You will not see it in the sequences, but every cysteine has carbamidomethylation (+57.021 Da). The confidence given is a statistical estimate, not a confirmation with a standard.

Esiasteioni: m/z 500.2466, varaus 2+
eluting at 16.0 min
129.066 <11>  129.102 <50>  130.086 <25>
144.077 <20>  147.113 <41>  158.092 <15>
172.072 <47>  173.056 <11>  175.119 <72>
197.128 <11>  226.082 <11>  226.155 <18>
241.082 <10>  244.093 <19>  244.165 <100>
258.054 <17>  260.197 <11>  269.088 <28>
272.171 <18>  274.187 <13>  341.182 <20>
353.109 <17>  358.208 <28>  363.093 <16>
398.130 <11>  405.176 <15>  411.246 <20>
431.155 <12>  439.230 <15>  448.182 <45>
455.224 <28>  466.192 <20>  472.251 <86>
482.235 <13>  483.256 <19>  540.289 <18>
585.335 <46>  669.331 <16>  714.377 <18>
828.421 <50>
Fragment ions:
  147.113 y1 +K
  244.165 y2 +P
  358.208 y3 +N
  472.251 y4 +N
  585.335 y5 +I
  714.377 y6 +E
  828.421 y7 +N
  172.072 b1 +[Carbamyl]-Q
  129.102 y1-H2O
  130.086 y1-NH3
  226.155 y2-H2O
  341.182 y3-NH3
  455.224 y4-NH3
  269.088 b2-NH3
  398.130 b3-NH3
  144.077 a1
  226.082 int. NE-H2O
  244.093 int. NE
  439.230 int. INNP
Candidates:
* [Carbamyl]-QNEINNPK: 99%
Modified residues: carbamylation on the N-terminus
Intensity explained: 62%
Protein match: Splicing factor 3A subunit 1 (SF3A1, Q15459)
Residues the ladder does not order: none

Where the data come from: Source species: Homo sapiens. Sample conditions: clinical group: histologically normal; time: adult; material: CD4+ T cells; extract: basic reversed-phase peptide fractionation; method: basic reversed-phase fractionation, LTQ Orbitrap Elite; fraction: 01. Proteins were digested with trypsin. Peptide fragmentation: HCD.